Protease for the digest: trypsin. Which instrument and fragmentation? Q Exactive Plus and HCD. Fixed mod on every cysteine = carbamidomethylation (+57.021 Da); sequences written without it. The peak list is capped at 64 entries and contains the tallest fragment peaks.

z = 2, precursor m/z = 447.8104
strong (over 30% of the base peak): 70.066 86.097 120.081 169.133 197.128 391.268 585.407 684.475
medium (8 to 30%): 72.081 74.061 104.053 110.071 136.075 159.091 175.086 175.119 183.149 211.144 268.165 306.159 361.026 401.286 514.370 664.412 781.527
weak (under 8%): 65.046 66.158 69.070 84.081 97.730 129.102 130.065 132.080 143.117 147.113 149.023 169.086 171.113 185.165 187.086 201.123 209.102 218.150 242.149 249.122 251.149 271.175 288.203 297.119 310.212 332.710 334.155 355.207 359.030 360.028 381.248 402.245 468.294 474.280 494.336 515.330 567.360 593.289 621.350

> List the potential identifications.
IPVALLIR
Probability: 99%
Other candidates: none

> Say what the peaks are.
immonium P	70.066
immonium V	72.081
immonium L/I	86.097
internal VA-CO	143.117
internal PV-CO	169.133
internal VA	171.113
y1	175.119
a2	183.149
internal PV	197.128
b2	211.144
internal PVA	268.165
y2-NH3	271.175
y2	288.203
b3	310.212
b4	381.248
y7^2+	391.268
y3	401.286
b5	494.336
y4	514.370
y5	585.407
y6	684.475
y7	781.527
Probable co-eluting peptide: FWAGLTPVLHAK, 3+, precursor 447.26. Ions: y1 147.113, y2 218.150, b2 334.155, y3 355.207, y4 468.294, y5 567.360, y6 664.412